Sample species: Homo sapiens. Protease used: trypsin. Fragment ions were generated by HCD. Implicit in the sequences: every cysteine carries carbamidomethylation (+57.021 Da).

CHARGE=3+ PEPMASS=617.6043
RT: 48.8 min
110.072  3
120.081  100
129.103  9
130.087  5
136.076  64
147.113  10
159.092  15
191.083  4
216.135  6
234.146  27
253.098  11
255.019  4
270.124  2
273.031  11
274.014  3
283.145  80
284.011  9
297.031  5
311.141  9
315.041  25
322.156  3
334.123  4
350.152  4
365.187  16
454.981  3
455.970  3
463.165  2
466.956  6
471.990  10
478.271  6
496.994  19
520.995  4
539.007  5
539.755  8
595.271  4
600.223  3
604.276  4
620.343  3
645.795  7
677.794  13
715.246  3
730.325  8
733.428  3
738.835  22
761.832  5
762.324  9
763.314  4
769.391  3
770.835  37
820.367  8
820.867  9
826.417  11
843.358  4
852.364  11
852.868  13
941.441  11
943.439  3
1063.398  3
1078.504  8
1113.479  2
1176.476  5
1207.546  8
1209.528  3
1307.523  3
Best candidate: FYWM[+15.9949]EHDGGSFLMSK (very strong, 99%)
Modifications: oxidation on M4
Chemical formula: C85H115N19O24S2
Source protein: Fatty-acid amide hydrolase 2 (FAAH2, Q6GMR7)
Location: 307-321
Species: Homo sapiens
Neutral mass: 1849.791 Da
Order not fixed by the main ion series: G9-F11
Peak labels: imm(F) 120.081, a2 283.145, imm(Y) 136.076, y13(2+) 770.835, y2 234.146, y13-64(2+) 738.835, y3 365.187, imm(W) 159.092, y14(2+)+i 852.868, y12(2+) 677.794, y9 941.441, y14(2+) 852.364, y8 826.417, y1 147.113, y1-18 129.103, b2 311.141, y14-64(2+)+i 820.867, y13-17(2+) 762.324, y11 1207.546, y14-64(2+) 820.367, y10(2+) 539.755, y10 1078.504, y12-64(2+) 645.795, y2-18 216.135, y4 478.271, y1-17 130.087, y13-18(2+) 761.832, WM[+15.9949] internal 334.123, y11-18(2+) 595.271, y11(2+) 604.276, y14-18(2+) 843.358, YW internal 350.152, imm(H) 110.072, WM[+15.9949]EH internal 600.223, YW-28 internal 322.156, y7 769.391, WM[+15.9949]E internal 463.165